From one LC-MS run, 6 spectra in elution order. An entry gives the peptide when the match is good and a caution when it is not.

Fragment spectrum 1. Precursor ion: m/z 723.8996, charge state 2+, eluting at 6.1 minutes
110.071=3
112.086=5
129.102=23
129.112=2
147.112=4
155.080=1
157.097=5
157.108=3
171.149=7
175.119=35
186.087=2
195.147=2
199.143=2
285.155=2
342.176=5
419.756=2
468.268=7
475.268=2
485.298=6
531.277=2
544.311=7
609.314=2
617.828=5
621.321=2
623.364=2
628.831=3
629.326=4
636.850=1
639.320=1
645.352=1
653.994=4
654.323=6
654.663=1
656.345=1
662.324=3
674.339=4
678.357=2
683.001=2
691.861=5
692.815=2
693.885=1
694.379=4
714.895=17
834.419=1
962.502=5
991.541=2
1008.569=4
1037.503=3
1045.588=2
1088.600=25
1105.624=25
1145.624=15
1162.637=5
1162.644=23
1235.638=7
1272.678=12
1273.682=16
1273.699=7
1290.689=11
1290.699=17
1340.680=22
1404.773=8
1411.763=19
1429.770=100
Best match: GVQGPP[+15.9949]GPAGKPGRR - 70%; alternatively something else - 30%
Peak identities: 112.086: immonium R-NH3, 129.102: a2, 129.112: immonium R, 155.080: GP internal, 157.097: b2, 157.108: y1-H2O, 175.119: y1, 186.087: QG internal, 285.155: b3, 342.176: b4, 419.756: y8^2, 468.268: y4-NH3, 485.298: y4, 636.850: b14^2, 714.895: p-H2O^2, 834.419: b10, 962.502: b11, 991.541: y10-NH3, 1008.569: y10, 1088.600: y11-NH3, 1105.624: y11, 1145.624: y12-NH3, 1162.644: y12, 1272.678: b14, 1273.682: y13-NH3, 1290.699: y13

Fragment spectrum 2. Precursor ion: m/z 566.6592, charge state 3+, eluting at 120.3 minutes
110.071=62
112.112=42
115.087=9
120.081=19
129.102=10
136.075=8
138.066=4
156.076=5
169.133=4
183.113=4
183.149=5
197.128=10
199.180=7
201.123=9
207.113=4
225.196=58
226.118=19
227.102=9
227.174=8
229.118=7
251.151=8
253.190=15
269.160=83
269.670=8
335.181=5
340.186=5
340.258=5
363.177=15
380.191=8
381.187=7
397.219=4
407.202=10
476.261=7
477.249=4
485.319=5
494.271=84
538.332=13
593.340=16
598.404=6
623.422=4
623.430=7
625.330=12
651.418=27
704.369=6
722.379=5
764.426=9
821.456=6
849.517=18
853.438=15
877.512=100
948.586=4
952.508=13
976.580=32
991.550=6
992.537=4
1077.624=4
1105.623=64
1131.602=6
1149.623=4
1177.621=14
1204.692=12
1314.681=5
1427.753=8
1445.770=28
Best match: [+26.0157]-LLERLPEVEVPQHL - 80%; alternatively something else - 20%
Peak identities: 110.071: immonium H, 112.112: a1, 169.133: VP-CO internal, 197.128: VP internal, 201.123: EV-CO internal, 225.196: a2, 226.118: PQ internal, 227.102: PE internal, 229.118: EV internal, 251.151: y2-H2O, 253.190: b2, 269.160: y2, 269.670: b4^2, 340.186: LPE internal, 363.177: PQH internal, 380.191: y3-NH3, 397.219: y3, 476.261: y4-H2O, 477.249: y4-NH3, 494.271: y4, 538.332: b4, 593.340: y5, 623.422: a5, 651.418: b5, 704.369: y6-H2O, 722.379: y6, 821.456: y7, 849.517: a7, 877.512: b7, 948.586: a8, 976.580: b8, 1077.624: a9, 1105.623: b9, 1204.692: b10, 1427.753: y12-H2O, 1445.770: y12

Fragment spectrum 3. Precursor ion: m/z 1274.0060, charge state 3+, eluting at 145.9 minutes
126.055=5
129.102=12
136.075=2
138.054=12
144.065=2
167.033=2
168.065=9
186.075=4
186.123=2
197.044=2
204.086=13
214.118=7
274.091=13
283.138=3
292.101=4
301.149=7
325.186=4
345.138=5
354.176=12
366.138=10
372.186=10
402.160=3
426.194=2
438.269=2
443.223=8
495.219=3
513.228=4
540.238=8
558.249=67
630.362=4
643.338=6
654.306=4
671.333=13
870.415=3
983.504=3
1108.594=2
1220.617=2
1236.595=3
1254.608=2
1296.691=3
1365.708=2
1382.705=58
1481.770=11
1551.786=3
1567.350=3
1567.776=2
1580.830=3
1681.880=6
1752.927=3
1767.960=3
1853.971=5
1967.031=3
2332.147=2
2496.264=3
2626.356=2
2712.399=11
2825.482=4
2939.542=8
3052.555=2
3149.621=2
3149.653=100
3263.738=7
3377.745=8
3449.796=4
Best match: [+57.0215]-VGSAADIPINISETDLSLLTATVVPPSGREEPC[+57.0215]LLK - 60%; alternatively something else - 40%
Peak identities: 129.102: a1, 186.123: a2, 214.118: b2, 283.138: b3-H2O, 301.149: b3, 325.186: PIN internal, 345.138: SAAD internal, 354.176: b4-H2O, 372.186: b4, 438.269: IPIN internal, 443.223: b5, 540.238: b6-H2O, 558.249: b6, 630.362: y5, 643.338: a7, 671.333: b7, 1108.594: b11, 1382.705: y12, 1481.770: y13, 1580.830: y14, 1681.880: y15, 1752.927: y16, 1967.031: b19, 2712.399: y25, 2825.482: y26, 2939.542: y27, 3149.653: y29, 3377.745: y31

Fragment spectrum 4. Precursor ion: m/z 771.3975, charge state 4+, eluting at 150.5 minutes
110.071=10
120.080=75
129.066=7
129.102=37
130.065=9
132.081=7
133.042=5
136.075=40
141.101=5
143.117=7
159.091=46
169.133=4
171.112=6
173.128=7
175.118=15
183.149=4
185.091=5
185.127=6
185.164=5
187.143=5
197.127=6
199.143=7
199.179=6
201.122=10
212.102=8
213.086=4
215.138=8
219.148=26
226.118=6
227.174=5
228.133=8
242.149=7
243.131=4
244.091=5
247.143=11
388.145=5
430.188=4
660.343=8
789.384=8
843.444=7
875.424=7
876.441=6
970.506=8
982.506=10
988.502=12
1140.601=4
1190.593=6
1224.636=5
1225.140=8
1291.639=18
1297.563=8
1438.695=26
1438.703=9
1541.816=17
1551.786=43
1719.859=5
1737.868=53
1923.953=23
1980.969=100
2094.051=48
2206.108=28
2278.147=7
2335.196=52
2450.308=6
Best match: VFSGNELGALLGWWLFTSWKEKNQDR picked at isotope +1 - 99%
Peak identities: 120.080: immonium F, 129.066: GA internal, 143.117: LG-CO internal, 159.091: immonium W, 171.112: LG internal, 175.118: y1, 185.127: AL internal, 199.179: LL-CO internal, 215.138: EL-CO internal, 219.148: a2, 227.174: LL internal, 242.149: LGA internal, 243.131: EL internal, 244.091: NE internal, 247.143: b2, 388.145: SGNE internal, 430.188: GWW internal, 660.343: y5, 789.384: y6, 875.424: b9, 970.506: b10-H2O, 988.502: b10, 1140.601: b12-H2O, 1190.593: y9, 1224.636: y20^2, 1225.140: y20^2 iso1, 1291.639: y10, 1438.703: y11, 1551.786: y12, 1719.859: y13-H2O, 1737.868: y13, 1923.953: y14, 1980.969: y15, 2094.051: y16, 2335.196: y19

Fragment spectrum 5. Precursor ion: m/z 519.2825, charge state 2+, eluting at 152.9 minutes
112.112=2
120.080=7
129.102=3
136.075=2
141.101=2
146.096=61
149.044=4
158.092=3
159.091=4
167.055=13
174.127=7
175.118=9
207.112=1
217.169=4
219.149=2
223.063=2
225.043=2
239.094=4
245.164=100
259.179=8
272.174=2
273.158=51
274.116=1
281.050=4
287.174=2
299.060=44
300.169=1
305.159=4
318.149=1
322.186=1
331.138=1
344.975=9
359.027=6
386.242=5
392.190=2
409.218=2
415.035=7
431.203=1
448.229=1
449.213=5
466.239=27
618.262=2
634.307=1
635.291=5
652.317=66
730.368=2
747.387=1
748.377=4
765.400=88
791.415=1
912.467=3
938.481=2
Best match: [+26.0157]-VFLWGSFR - 85%; alternatively something else - 15%
Peak identities: 120.080: immonium F, 158.092: y1-NH3, 159.091: immonium W, 175.118: y1, 245.164: a2, 272.174: LW-CO internal, 273.158: b2, 300.169: LW internal, 305.159: y2-NH3, 318.149: y5-NH3^2, 322.186: y2, 331.138: WGS internal, 386.242: b3, 392.190: y3-NH3, 409.218: y3, 448.229: y4-H2O, 449.213: y4-NH3, 466.239: y4, 634.307: y5-H2O, 635.291: y5-NH3, 652.317: y5, 747.387: y6-H2O, 748.377: y6-NH3, 765.400: y6, 912.467: y7

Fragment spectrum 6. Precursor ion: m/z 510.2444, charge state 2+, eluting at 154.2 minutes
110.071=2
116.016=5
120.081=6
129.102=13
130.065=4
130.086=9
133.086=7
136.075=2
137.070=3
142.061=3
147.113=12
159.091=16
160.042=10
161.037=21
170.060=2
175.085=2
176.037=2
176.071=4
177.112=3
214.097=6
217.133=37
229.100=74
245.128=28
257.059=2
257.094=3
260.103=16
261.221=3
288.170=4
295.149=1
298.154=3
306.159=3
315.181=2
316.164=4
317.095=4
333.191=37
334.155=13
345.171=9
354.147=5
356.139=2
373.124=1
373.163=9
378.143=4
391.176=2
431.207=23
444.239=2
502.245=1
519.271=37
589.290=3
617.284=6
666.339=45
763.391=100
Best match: C[+39.9949]IPFWWK - 75%; alternatively something else - 25%
Peak identities: 116.016: a1, 120.081: immonium F, 129.102: y1-H2O, 130.086: y1-NH3, 147.113: y1, 159.091: immonium W, 217.133: PF-CO internal, 229.100: a2, 245.128: PF internal, 257.094: b2, 306.159: FW-CO internal, 315.181: y2-H2O, 316.164: y2-NH3, 333.191: y2, 334.155: FW internal, 345.171: WW-CO internal, 354.147: b3, 373.163: WW internal, 431.207: PFW internal, 502.245: y3-NH3, 519.271: y3, 617.284: PFWW internal, 666.339: y4, 763.391: y5

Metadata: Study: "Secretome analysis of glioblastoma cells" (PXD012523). Sample source (organism): Homo sapiens. Recorded for this sample: strain: LN308 glioblastoma cell line; material: conditioned medium (secretome); medium: serum-free DMEM; extract: ethanol-precipitated proteins, tryptic digest. Cleavage enzyme: trypsin. The measurements were made on Q Exactive.